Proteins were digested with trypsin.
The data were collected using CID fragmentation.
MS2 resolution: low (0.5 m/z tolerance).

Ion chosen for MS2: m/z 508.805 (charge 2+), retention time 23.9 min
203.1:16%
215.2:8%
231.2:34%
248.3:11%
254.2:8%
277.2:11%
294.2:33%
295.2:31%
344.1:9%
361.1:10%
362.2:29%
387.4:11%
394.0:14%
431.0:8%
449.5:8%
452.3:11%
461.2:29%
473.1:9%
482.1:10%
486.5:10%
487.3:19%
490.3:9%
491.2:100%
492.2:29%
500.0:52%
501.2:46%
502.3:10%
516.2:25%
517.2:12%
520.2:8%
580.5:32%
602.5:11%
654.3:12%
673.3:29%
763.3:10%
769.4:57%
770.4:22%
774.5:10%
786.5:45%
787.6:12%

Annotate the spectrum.
ion	m/z
y2 +TK(+6)	254.2
y4 +K(+6)V	487.3
y5 +D	602.5
y6 +A	673.3
y7 +L	786.5
y7²⁺	394.0
b2 +TE	231.2
b3 +L	344.1
b7	763.3
a2	203.1
parent-H2O²⁺	500.0
y7 isotope	787.6

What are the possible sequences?
TELADK(+6)VTK(+6) (prob. 99%)

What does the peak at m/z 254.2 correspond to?
Ion y2 is the peak at m/z 254.2: the last 2 residues (TK), charge 1+.

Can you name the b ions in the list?
b2, b3 and b7.